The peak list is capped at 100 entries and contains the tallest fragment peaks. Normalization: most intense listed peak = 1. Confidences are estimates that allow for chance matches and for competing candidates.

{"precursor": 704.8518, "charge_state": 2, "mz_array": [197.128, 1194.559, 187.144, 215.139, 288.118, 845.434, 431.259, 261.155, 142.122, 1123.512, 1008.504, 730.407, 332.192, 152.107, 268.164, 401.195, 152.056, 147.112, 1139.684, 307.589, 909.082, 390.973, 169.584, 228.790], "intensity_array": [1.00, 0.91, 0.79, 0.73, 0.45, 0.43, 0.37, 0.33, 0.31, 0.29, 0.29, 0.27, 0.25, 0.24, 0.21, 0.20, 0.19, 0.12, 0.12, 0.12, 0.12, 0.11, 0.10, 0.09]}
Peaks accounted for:
ion	m/z
y1 +K	147.112
y2 +N	261.155
y3 +A	332.192
y4 +V	431.259
y7 +ALD	730.407
y8 +D	845.434
y9 +Y	1008.504
y10 +D	1123.512
y11 +A	1194.559
b2 +LT	215.139
b4 +AD	401.195
b2-18	197.128
b3-18	268.164
a2	187.144
TAD internal	288.118
Candidate peptides:
1) LTADYDALDVANK, 0.99
Modified residues: none; Formula: C61H97N15O23; Calculated monoisotopic mass: 1407.6882 Da; Mass error: +0.6 ppm; Cleavages seen: 9 of 12; Organism: Caenorhabditis elegans; Observed mass: 1407.689 Da

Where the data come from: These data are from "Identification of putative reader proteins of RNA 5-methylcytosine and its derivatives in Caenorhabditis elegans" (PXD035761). Sample source (organism): Caenorhabditis elegans. RNA pulldown study to find proteins that read 5-methylcytosine (m5C) and its oxidised derivatives (hm5C, hm5Cm, f5C) in C. elegans. Biotinylated RNA baits carrying modified cytosines in single-strand, double-strand and loop contexts were incubated with whole-worm lysates from gravid adults, with beads-only and unmodified-C baits as controls, in biological triplicate. Protease for the digest: trypsin. Instrument used: Q Exactive. Note that fragments of known charge are reported as if singly charged.